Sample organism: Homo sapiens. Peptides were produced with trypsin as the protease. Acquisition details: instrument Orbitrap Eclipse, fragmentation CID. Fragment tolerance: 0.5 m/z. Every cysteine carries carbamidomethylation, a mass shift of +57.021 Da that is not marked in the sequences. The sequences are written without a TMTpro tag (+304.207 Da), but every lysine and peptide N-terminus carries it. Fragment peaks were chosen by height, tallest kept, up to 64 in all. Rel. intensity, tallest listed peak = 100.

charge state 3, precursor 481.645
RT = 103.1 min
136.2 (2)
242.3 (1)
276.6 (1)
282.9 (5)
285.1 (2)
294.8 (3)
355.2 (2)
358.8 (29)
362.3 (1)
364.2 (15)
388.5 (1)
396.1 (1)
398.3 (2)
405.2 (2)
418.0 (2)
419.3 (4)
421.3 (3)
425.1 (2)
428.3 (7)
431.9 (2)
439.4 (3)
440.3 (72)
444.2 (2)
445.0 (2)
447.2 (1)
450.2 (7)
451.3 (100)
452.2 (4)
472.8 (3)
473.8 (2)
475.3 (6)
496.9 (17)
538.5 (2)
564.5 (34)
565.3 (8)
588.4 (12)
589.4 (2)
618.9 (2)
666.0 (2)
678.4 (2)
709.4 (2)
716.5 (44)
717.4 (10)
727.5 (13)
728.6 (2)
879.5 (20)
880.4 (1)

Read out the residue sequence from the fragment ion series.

The precursor sits at m/z 481.645 with charge 3+, so the neutral mass is 1441.913 Da.

The y series goes from the C-terminus, and its starting value is water plus a proton (19.018):
y1 451.3: +432.3 = K(+304.21)
y2 564.5: +113.2 = L/I
y3 727.5: +163.0 = Y
End of the y ladder to MH+: 715.4 = an unread stretch

b-ion series, N-terminus onward, starting at 1.007 (a proton):
b1 362.3: +361.3 = G with the terminal +304.21
b2 475.3: +113.0 = L/I
b3 588.4: +113.1 = L/I
b4 716.5: +128.1 = Q
b5 879.5: +163.0 = Y
From the end of the b ladder to the whole peptide (MH+, less water): 545.4 = tentatively K(+304.21) + L/I, order unknown

Matched peptide: GIIQYLK. Calculated mass: 1441.915 Da. Note that the steps do not separate L from I.

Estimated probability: 99%
Identified fragments:
* 282.9 = y2++
* 358.8 = b4++
* 362.3 = b1
* 364.2 = y3++
* 428.3 = y4++
* 440.3 = b5++
* 451.3 = y1
* 452.2 = y1 isotope
* 475.3 = b2
* 496.9 = b6++
* 564.5 = y2
* 565.3 = y2 isotope
* 588.4 = b3
* 589.4 = b3 isotope
* 716.5 = b4
* 717.4 = b4 isotope
* 727.5 = y3
* 728.6 = y3 isotope
* 879.5 = b5
* 880.4 = b5 isotope